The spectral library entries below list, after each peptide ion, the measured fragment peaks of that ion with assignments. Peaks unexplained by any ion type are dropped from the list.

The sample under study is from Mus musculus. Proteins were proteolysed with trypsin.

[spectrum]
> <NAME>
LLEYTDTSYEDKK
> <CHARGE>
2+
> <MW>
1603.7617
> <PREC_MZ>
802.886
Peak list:
199.18 [32] [a2] 519.28 [22] [b4] 664.33 [20] [y5-H2O] 689.80 [21] [y11^2+] 746.34 [47] [y12^2+] 746.85 [49] [y12^2+ M+1] 793.89 [23] [p-H2O^2+] 870.41 [34] [y7] 985.46 [47] [y8] 1086.48 [76] [b9]
1249.58 [21] [y10] 1330.56 [26] [b11] 1378.60 [52] [y11] 1604.77 [1000] [p]
Estimated confidence: almost certain